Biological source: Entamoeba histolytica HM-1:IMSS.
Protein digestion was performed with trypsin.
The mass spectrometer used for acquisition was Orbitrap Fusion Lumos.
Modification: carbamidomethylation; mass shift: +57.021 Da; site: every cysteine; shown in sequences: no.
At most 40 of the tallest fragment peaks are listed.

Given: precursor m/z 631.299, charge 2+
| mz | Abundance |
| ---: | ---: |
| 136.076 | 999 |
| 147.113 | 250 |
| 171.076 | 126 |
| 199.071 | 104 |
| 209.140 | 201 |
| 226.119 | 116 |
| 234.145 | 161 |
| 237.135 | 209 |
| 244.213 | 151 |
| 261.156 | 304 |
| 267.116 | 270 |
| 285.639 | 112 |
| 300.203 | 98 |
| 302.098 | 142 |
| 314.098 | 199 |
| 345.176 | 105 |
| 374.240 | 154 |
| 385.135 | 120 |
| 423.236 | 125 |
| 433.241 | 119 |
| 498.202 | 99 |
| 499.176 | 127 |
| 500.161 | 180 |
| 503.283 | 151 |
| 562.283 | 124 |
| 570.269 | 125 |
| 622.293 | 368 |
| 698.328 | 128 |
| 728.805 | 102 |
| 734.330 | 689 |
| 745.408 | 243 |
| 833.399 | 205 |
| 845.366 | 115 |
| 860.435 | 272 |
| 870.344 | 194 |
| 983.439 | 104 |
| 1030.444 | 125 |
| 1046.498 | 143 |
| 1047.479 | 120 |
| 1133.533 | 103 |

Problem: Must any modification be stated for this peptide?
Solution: Modifications to report: none.

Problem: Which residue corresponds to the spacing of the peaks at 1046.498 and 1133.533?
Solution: The distance between the peaks is 87.035, which fits the residue mass of serine (S), 87.032.

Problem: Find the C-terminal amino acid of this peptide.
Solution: K (lysine).

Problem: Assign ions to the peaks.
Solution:
- 147.113: y1
- 261.156: y2
- 374.240: y3
- 503.283: y4
- 745.408: y6
- 860.435: y7
- 1046.498: y9
- 1133.533: y10
- 199.071: b2-NH3
- 314.098: b3-NH3
- 385.135: b4-NH3
- 499.176: b5-H2O
- 500.161: b5-NH3
- 870.344: b8-H2O
- 983.439: b9-H2O
- 622.293: p-H2O++
- 302.098: internal DAD

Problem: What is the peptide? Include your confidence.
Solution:
#1 QSDADLEELNK (high, 99%)

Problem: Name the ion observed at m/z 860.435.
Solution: Ion y7 is the peak at m/z 860.435: the last 7 residues (DLEELNK), charge 1+.